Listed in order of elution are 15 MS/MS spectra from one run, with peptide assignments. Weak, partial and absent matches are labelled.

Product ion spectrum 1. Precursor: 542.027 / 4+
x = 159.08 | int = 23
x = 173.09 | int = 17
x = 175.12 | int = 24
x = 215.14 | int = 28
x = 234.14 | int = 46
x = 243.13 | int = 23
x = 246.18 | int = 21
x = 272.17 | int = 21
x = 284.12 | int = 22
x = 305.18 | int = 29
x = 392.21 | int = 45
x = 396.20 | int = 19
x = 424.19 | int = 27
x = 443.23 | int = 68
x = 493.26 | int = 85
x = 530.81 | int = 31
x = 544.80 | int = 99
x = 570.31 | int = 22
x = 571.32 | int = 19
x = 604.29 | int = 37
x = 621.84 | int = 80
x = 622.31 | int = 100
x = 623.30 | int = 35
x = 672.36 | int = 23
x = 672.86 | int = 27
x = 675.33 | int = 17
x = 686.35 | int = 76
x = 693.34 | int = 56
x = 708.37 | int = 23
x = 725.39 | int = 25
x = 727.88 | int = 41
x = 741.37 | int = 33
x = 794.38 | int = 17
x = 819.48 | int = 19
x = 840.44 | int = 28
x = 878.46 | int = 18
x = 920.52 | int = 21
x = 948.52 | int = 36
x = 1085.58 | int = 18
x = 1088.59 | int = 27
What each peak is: {"159.08": "b2", "173.09": "int(TA)", "234.14": "y2", "284.12": "int(PGE)", "305.18": "y3", "392.21": "y4", "396.20": "a4", "424.19": "b4", "544.80": "b10^2+", "604.29": "y6-18", "621.84": "b12^2+", "675.33": "y7-18", "686.35": "b13^2+", "693.34": "y7", "727.88": "b14-18^2+", "794.38": "y8", "1088.59": "b10"}
Candidate peptides:
#1 SAQHGQLRPLPGETAE[+14.0157]SSASK: 40%

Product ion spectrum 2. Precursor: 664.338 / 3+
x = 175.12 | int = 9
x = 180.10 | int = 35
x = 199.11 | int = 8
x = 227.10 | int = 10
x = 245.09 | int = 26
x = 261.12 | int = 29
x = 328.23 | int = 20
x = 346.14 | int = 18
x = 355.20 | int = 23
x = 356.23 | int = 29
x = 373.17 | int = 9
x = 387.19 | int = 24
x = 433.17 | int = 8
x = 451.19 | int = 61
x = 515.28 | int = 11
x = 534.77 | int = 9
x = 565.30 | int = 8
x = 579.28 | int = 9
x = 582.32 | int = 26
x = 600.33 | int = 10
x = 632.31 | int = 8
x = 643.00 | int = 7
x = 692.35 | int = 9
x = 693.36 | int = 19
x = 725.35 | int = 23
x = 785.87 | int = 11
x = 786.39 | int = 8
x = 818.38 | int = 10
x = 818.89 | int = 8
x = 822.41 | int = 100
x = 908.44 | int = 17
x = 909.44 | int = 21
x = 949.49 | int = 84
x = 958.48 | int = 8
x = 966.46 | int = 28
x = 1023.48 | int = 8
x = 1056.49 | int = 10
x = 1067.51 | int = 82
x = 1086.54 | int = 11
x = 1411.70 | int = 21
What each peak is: {"328.23": "a4", "346.14": "int(PM[+15.9949]T)", "355.20": "int(PEK)", "356.23": "b4", "387.19": "y4-64", "433.17": "y4-18", "451.19": "y4", "515.28": "y5-64", "565.30": "b6-17", "579.28": "y5", "582.32": "b6", "692.35": "y6", "693.36": "y6 iso1", "908.44": "y8", "909.44": "y8 iso1", "958.48": "y9-64", "1411.70": "b13"}
Candidate peptides:
#1 KGGLPEKEENSELKPM[+15.9949]TS picked at isotope +1: 80%
#2 KGGLPEKEEN[+0.9840]SELKPM[+15.9949]TS: 5%
A deamidated peptide is hard to tell from a heavier isotope of the unmodified one.
From protein: Major facilitator superfamily (MFS) profile domain-containing protein (MEDL_19721, A0A8S3REW9) | Protein's organism: Mytilus edulis

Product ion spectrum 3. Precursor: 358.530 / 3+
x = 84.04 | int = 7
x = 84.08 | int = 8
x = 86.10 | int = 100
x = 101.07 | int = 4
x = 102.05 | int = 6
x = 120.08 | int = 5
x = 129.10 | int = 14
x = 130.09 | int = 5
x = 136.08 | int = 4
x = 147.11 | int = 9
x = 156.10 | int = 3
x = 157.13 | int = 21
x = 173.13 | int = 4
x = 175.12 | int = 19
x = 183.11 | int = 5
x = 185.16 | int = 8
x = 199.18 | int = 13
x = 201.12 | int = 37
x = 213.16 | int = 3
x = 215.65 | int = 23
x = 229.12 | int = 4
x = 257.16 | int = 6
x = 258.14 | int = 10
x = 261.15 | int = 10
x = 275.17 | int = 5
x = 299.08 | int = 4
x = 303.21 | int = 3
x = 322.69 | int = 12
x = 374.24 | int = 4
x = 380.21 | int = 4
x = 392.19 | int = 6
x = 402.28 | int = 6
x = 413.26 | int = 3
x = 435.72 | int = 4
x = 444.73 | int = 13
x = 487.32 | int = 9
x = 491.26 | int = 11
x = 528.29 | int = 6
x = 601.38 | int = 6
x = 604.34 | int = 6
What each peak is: {"84.04": "imm. E-18", "86.10": "imm. L/I", "102.05": "imm. E", "157.13": "a2", "175.12": "y1", "215.65": "y3^2+", "322.69": "y5^2+", "380.21": "y6^2+", "413.26": "y3-17", "435.72": "y7-18^2+", "444.73": "y7^2+", "528.29": "y4-17"}
Candidate peptides:
#1 AIEDVDVRR picked at isotope +1: 99%
From protein: Methyltransferase-like protein 7A (MEDL_64944, A0A8S3V5G0) | Protein's organism: Mytilus edulis

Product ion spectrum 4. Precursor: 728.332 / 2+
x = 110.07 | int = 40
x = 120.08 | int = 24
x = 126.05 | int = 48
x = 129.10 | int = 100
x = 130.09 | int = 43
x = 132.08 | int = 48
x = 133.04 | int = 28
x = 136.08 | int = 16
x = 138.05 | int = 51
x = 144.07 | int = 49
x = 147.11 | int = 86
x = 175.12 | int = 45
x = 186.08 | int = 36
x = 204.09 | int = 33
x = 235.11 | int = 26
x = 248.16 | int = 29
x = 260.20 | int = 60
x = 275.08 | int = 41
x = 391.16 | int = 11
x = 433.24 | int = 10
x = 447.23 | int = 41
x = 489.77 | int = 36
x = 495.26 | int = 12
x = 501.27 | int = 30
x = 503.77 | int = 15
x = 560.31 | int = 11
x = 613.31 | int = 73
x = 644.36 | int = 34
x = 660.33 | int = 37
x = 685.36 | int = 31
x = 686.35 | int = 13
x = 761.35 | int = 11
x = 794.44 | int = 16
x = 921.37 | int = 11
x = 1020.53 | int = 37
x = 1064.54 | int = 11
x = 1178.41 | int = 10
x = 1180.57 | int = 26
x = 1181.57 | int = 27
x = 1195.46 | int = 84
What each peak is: {"120.08": "imm. F", "129.10": "y1-18", "130.09": "y1-17", "133.04": "imm. C(cam)", "147.11": "y1", "260.20": "y2", "275.08": "b2", "1020.53": "y9", "1178.41": "b10-17", "1180.57": "y10", "1181.57": "y10 iso1", "1195.46": "b10"}
Candidate peptides:
#1 NC[+57.0215]C[+57.0215]GSTRPFDIK picked at isotope +1: 80%

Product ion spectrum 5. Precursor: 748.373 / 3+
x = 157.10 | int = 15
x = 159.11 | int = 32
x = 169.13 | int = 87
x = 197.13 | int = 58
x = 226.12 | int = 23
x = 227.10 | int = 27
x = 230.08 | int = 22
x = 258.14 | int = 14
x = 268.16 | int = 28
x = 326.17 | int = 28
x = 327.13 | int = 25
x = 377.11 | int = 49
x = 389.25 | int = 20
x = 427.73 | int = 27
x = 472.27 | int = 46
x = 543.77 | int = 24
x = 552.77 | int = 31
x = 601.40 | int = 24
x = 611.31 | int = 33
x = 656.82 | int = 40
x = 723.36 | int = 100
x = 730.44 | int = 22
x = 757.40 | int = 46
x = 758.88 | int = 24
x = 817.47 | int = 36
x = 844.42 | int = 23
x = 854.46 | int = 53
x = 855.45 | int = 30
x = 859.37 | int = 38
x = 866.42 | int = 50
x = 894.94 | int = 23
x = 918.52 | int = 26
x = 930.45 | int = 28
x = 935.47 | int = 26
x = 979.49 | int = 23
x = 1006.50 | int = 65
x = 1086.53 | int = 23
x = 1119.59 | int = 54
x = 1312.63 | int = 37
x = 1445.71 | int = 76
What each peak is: {"157.10": "a2", "258.14": "a3", "427.73": "y8^2+", "472.27": "y4", "757.40": "y7", "854.46": "y8"}
Candidate peptides:
#1 SPTSPERPVYEGSPPSTPVEK picked at isotope +2: 60%

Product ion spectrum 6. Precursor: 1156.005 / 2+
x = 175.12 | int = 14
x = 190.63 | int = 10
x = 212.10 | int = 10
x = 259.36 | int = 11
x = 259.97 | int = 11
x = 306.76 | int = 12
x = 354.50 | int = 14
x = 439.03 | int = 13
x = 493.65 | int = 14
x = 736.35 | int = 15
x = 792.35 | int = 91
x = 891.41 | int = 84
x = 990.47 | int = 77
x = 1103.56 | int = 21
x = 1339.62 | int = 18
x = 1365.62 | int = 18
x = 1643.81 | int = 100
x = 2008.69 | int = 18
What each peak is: {"175.12": "y1", "212.10": "int(PN)", "792.35": "y6", "891.41": "y7", "990.47": "y8", "1103.56": "y9", "1643.81": "y14"}
Candidate peptides:
#1 C[+57.0215]NGGYDPNSNQIVVC[+57.0215]QNNTR picked at isotope +1: 85%
#2 C[+57.0215]N[+0.9840]GGYDPNSNQIVVC[+57.0215]QNNTR: 5%
A deamidated peptide is hard to tell from a heavier isotope of the unmodified one.
From protein: Mitochondrial inner membrane protease ATP23 (MEDL_23764, A0A8S3RN14) | Protein's organism: Mytilus edulis

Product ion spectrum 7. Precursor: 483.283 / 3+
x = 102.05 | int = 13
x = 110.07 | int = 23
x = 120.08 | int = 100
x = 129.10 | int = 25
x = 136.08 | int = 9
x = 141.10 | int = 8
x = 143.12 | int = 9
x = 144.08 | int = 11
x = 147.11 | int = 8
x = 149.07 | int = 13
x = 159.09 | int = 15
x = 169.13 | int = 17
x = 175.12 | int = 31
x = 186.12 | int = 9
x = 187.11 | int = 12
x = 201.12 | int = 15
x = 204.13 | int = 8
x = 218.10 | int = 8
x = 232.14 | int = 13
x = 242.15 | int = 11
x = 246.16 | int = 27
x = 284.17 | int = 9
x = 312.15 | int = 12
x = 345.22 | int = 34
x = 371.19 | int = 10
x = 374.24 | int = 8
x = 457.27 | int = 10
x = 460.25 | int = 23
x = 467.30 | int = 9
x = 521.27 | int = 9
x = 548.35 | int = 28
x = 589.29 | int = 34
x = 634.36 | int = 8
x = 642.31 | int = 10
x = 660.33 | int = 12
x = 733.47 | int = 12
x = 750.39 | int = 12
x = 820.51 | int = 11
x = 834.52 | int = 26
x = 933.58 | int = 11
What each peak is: {"102.05": "imm. E", "120.08": "imm. F", "175.12": "y1", "374.24": "int(FLL)", "467.30": "y7^2+", "548.35": "y4", "733.47": "y5", "834.52": "y6", "933.58": "y7"}
Candidate peptides:
#1 NTEGLVTK[+57.0215]FLLR: 40%

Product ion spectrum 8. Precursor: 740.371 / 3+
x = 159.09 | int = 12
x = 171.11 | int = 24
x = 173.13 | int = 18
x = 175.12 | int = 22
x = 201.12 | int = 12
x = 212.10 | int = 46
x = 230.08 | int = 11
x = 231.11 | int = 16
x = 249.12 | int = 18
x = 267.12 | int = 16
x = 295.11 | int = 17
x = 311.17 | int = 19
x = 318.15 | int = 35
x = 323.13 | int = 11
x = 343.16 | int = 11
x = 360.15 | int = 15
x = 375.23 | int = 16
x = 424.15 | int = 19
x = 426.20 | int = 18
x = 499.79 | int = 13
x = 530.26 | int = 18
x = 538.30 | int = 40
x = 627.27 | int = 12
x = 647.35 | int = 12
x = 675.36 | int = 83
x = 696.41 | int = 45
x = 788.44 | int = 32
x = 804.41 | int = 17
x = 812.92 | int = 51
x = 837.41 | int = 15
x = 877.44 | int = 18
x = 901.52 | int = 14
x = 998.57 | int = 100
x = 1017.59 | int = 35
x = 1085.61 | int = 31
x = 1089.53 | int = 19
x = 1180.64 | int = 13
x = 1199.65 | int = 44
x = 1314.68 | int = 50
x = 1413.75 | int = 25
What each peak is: {"171.11": "b2", "173.13": "int(SI-28)", "175.12": "y1", "201.12": "int(SI)", "212.10": "int(PN)", "230.08": "int(DN)", "267.12": "int(M[+15.9949]F-28)", "295.11": "int(M[+15.9949]F)", "311.17": "int(PNV)", "318.15": "b3", "375.23": "y3", "424.15": "int(M[+15.9949]FE)", "426.20": "int(PNVD)", "499.79": "y8^2+", "530.26": "b5-64", "538.30": "y4", "627.27": "int(PNVDNS)", "675.36": "y5", "788.44": "y6", "804.41": "y14-17^2+", "812.92": "y14^2+", "901.52": "y7", "998.57": "y8", "1085.61": "y9", "1199.65": "y10", "1314.68": "y11", "1413.75": "y12"}
Candidate peptides:
#1 GLM[+15.9949]FEPNVDNSPLIHYSIR picked at isotope +1: 99%

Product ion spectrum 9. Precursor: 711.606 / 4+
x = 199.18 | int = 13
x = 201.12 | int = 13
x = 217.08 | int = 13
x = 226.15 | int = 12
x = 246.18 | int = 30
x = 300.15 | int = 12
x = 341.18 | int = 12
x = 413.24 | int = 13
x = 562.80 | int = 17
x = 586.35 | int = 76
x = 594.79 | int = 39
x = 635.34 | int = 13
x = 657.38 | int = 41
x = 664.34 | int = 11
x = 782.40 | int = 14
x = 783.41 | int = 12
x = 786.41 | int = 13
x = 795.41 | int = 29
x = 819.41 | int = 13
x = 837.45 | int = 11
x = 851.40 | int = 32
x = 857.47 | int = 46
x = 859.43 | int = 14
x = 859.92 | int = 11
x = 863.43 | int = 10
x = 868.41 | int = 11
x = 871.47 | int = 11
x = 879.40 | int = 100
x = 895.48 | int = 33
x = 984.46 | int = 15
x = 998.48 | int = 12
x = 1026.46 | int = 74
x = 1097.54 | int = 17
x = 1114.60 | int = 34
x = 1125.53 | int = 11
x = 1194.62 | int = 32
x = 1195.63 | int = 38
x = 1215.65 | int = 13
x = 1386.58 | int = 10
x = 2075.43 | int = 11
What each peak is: {"201.12": "int(LS)", "217.08": "int(SE)", "226.15": "int(PK)", "246.18": "y2", "300.15": "int(VAE)", "341.18": "int(PKD)", "586.35": "y5", "657.38": "y6", "851.40": "a7", "857.47": "y8", "859.43": "y17^2+", "879.40": "b7", "984.46": "b18-18^2+", "1026.46": "b8", "1114.60": "y11", "1125.53": "b9", "1215.65": "y12"}
Candidate peptides:
#1 FRDMLSEFVEGSTQTGTVAEAPKDVK picked at isotope +1: 85%
From protein: PURA (MEDL_38951, A0A8S3SWU9) | Protein's organism: Mytilus edulis

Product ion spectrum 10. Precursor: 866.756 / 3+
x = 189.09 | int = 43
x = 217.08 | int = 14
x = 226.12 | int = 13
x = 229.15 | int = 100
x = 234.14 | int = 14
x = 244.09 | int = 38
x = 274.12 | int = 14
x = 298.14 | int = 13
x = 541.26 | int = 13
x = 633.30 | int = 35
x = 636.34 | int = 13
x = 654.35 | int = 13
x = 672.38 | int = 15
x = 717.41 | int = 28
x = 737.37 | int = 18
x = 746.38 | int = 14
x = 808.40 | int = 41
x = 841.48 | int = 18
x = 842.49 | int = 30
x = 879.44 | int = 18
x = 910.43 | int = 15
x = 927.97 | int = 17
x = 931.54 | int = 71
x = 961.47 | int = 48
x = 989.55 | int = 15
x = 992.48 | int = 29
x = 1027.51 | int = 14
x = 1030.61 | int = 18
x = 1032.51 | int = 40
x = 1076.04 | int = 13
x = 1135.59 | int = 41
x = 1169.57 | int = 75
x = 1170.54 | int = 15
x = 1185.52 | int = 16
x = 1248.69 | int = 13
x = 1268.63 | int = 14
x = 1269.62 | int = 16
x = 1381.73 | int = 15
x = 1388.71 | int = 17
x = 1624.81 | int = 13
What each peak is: {"189.09": "b2", "226.12": "int(GPA)", "298.14": "int(PAE)", "633.30": "y5", "746.38": "y6", "961.47": "y8", "1027.51": "y18^2+", "1032.51": "y9", "1169.57": "y10", "1268.63": "y11", "1269.62": "y11 iso1", "1381.73": "y12"}
Candidate peptides:
#1 TSSGGGPAETELELVHASQIWNGEK picked at isotope +1: 90%
From protein: SLC16A10 (MEDL_6964, A0A8S3QAX6) | Protein's organism: Mytilus edulis

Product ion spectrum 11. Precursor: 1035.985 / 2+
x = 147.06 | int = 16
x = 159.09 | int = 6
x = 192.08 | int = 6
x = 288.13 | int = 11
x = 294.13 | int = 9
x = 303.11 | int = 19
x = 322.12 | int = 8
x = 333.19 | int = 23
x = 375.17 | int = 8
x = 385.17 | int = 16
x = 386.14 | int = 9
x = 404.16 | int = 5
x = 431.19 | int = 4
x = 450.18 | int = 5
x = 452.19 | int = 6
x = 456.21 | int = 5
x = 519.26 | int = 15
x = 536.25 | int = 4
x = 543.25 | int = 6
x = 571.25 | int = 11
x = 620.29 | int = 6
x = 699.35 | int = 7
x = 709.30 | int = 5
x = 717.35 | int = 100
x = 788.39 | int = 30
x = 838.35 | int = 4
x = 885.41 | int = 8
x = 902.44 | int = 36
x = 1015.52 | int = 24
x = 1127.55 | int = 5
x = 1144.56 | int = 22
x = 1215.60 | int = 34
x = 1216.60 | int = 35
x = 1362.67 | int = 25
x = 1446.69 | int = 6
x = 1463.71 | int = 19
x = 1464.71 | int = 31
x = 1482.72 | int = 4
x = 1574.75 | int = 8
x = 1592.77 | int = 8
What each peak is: {"159.09": "imm. W", "288.13": "b3-18", "294.13": "int(FC[+71.0371]-28)", "303.11": "int(C[+71.0371]Q)", "322.12": "int(FC[+71.0371])", "333.19": "y2", "385.17": "int(PTGE)", "404.16": "int(C[+71.0371]QT)", "450.18": "int(FC[+71.0371]Q)", "519.26": "y4", "571.25": "int(PTGEW)", "699.35": "y6-18", "709.30": "b6", "717.35": "y6", "788.39": "y7", "838.35": "b7-18", "885.41": "y8-17", "902.44": "y8", "1015.52": "y9", "1144.56": "y10", "1215.60": "y11", "1216.60": "y11 iso1", "1362.67": "y12", "1446.69": "y13-17", "1463.71": "y13", "1464.71": "y13 iso1", "1574.75": "y14-17"}
Candidate peptides:
#1 ASFC[+71.0371]QTFAEINAPTGEWK: 75%

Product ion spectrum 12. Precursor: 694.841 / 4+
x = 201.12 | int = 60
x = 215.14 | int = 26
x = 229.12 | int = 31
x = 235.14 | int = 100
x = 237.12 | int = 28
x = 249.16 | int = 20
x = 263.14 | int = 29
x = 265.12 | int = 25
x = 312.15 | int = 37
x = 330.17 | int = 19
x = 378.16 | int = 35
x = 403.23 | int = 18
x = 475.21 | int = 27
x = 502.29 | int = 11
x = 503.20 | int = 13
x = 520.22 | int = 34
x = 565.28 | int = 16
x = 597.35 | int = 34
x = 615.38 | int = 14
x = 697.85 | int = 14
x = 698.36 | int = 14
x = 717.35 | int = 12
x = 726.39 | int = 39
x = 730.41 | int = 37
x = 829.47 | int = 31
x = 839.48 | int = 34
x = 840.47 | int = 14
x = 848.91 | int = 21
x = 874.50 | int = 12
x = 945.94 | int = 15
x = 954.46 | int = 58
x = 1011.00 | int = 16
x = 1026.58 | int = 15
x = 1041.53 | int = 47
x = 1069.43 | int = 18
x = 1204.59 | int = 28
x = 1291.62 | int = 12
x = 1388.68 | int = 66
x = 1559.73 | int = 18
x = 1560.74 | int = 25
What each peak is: {"235.14": "a2", "263.14": "b2", "565.28": "y10^2+", "697.85": "y13^2+", "698.36": "y13^2+ iso1"}
Candidate peptides:
#1 YVEN[+0.9840]EDYAGIIIPPAPPKPDFDASR picked at isotope +1: 30%

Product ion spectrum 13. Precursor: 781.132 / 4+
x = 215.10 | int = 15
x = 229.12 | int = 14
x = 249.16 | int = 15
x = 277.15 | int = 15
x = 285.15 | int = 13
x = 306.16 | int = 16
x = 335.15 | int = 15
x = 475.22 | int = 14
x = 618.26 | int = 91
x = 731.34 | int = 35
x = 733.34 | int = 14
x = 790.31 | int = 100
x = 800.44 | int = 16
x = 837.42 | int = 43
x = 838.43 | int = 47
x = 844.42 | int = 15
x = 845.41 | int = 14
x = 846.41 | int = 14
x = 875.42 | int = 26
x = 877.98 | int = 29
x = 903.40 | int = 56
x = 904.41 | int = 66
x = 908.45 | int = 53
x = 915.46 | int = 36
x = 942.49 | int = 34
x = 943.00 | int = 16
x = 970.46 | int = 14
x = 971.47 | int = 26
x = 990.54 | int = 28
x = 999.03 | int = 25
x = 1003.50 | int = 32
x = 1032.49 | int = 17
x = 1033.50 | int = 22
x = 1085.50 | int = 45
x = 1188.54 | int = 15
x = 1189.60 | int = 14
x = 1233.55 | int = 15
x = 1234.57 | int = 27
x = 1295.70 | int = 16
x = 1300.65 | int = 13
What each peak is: {"285.15": "int(LGN)", "335.15": "y2", "618.26": "y5", "790.31": "y7", "875.42": "b15^2+", "903.40": "y8", "904.41": "y8 iso1", "1234.57": "y22-18^2+"}
Candidate peptides:
#1 LLSSPHQNVC[+57.0215]EQAVWALGNIIGDGPEC[+57.0215]R picked at isotope +1: 50%
#2 LLSSPHQNVC[+57.0215]EQAVWALGN[+0.9840]IIGDGPEC[+57.0215]R: 5%
A deamidated peptide is hard to tell from a heavier isotope of the unmodified one.

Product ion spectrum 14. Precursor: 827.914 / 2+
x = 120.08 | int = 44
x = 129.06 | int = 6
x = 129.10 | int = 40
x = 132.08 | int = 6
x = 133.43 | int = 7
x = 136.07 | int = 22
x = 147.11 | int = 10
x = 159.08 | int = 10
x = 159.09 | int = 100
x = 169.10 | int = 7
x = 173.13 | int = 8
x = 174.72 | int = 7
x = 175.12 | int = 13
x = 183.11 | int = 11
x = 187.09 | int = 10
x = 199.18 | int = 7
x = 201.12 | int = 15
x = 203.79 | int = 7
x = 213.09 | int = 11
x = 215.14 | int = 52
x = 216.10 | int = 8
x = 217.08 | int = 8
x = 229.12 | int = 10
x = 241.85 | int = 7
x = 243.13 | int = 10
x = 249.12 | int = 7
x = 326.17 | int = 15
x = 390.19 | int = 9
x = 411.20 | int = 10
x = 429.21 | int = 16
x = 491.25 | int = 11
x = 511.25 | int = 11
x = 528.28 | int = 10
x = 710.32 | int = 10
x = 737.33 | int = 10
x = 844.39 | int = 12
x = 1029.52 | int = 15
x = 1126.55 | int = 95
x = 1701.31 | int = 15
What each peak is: {"120.08": "imm. F", "129.10": "y1-18", "136.07": "imm. Y", "147.11": "y1", "159.09": "imm. W", "201.12": "int(DL-28)", "213.09": "int(PD)", "215.14": "a2", "216.10": "int(TN)", "229.12": "int(DL)", "243.13": "b2", "249.12": "int(FT)", "326.17": "int(PDL)", "390.19": "y3", "411.20": "b3-18", "429.21": "b3", "491.25": "y4", "528.28": "b4", "1126.55": "y9"}
Candidate peptides:
#1 EIWVPDLYFTNEK picked at isotope +1: 99%
From protein: Gamma-aminobutyric acid receptor subunit beta (MEDL_54884, A0A8S3U9Z7) | Protein's organism: Mytilus edulis

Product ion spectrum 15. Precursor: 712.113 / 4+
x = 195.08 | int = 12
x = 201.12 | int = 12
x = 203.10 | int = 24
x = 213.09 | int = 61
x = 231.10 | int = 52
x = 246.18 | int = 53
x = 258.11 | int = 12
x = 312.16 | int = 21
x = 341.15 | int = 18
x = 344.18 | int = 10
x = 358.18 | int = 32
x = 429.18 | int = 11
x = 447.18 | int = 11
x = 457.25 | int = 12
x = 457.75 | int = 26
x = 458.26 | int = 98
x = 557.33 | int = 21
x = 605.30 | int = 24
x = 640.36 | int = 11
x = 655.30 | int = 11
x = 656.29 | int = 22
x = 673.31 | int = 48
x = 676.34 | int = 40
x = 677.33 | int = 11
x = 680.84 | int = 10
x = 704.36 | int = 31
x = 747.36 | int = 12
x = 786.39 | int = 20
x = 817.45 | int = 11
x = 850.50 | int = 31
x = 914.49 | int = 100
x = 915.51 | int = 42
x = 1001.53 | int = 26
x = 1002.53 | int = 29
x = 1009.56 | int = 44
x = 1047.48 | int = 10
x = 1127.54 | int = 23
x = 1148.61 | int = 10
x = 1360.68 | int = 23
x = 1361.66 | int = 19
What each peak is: {"201.12": "int(LS)", "203.10": "a2", "213.09": "b2-18", "231.10": "b2", "246.18": "y2", "258.11": "int(QE)", "312.16": "int(VPD)", "344.18": "b3", "358.18": "int(PLM[+15.9949])", "447.18": "int(PDFS)", "457.25": "int(PLM[+15.9949]V)", "457.75": "y8^2+", "458.26": "y4", "557.33": "y5", "640.36": "y6-64", "655.30": "b6-18", "656.29": "b6-17", "673.31": "b6", "680.84": "y12^2+", "704.36": "y6", "786.39": "b7", "817.45": "y7", "850.50": "y8-64", "914.49": "y8", "1001.53": "y9", "1002.53": "y9 iso1", "1127.54": "b10-17", "1148.61": "y10", "1360.68": "y12"}
Candidate peptides:
#1 TELSNQIQETILNPDFSPLM[+15.9949]VPDVK picked at isotope +1: 80%
#2 TELSNQIQETILN[+0.9840]PDFSPLM[+15.9949]VPDVK: 15%
#3 TELSNQIQ[+0.9840]ETILNPDFSPLM[+15.9949]VPDVK: 5%
A deamidated peptide is hard to tell from a heavier isotope of the unmodified one.
From protein: Alpha/beta hydrolase fold-3 domain-containing protein (MEDL_12315, A0A8S3QRD0) | Protein's organism: Mytilus edulis

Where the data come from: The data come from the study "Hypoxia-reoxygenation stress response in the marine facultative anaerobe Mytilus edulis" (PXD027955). The analysed material came from Mytilus edulis. Experimental condition: material: digestive gland mitochondria; extract: phosphoprotein enrichment; treatment: normoxic control. Peptides were generated by digestion with trypsin. Recorded on Q Exactive.